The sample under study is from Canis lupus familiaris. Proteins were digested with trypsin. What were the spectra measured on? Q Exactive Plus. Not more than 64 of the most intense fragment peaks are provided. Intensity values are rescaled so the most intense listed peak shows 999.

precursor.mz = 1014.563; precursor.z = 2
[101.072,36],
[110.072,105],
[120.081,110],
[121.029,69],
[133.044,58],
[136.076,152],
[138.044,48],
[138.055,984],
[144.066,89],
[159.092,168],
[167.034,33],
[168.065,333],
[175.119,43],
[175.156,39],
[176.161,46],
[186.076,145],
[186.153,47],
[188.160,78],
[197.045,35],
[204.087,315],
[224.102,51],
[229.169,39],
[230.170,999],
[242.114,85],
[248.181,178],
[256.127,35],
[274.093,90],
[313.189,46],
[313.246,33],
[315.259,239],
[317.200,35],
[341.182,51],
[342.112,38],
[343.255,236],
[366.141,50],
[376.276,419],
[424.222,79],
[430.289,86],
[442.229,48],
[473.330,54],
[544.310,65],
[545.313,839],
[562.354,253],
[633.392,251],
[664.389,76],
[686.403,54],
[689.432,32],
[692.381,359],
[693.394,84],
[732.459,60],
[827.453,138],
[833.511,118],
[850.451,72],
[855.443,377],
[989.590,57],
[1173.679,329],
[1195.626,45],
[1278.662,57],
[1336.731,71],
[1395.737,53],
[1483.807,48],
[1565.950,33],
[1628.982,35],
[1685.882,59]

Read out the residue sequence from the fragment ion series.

The neutral mass of the precursor (m/z 1014.563, 2+) is 2027.111 Da.

y series, read from the C-terminus, beginning at water plus a proton (19.018):
y1 376.276: +357.258 = K(+229.16)
y2 562.354: +186.078 = W
y3 633.392: +71.038 = A
y4 732.459: +99.067 = V
y5 833.511: +101.052 = T
y7 989.590: +156.079 = a gap that could be G + V
y9 1173.679: +184.089 = a gap that could be P + S
y10 1336.731: +163.052 = Y
y11 1483.807: +147.076 = F
y13 1685.882: +202.075 = a gap that could be A + M, or D + S
End of the y ladder to MH+: 342.24 = L/I with the terminal +229.16

The b ions, taken from the N-terminus, build up from a proton (1.007):
b1 343.255: +342.248 = L/I with the terminal +229.16
b2 430.289: +87.034 = S
b3 545.313: +115.024 = D
b4 692.381: +147.068 = F
b5 855.443: +163.062 = Y
b? 1195.626: +340.183 = a gap of unknown composition
b? 1395.737: +200.111 = a gap that could be L/I + S, or T + V
End of the b ladder to MH+ - H2O: 614.37 = a gap of unknown composition

Partial sequence: [+229.1629]-LSDFY[184.089 Da][156.079 Da]TVAWK[+229.1629]. Each L may be isoleucine.

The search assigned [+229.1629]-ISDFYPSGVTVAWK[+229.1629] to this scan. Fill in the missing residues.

PS accounts for the 184.089 gap (calc. 184.085).
GV accounts for the 156.079 gap (calc. 156.090).
The peptide's calculated mass is 2027.113 Da.

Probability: 0.99
Annotation: imm F at 120.08; imm Y at 136.08; imm W at 159.09; internal PSG-H2O at 224.10; cleaved tag at 230.17; internal PSG at 242.11; a1 at 315.26; internal PSGV at 341.18; b1 at 343.26; y1 at 376.28; b2 at 430.29; internal PSGVT at 442.23; b3 at 545.31; y2 at 562.35; y3 at 633.39; a4 at 664.39; b4 at 692.38; y4 at 732.46; a5 at 827.45; y5 at 833.51; b5 at 855.44; y7 at 989.59; y9 at 1173.68; b9 at 1195.63; b10-H2O at 1278.66; y10 at 1336.73; b11 at 1395.74; y11 at 1483.81; y13 at 1685.88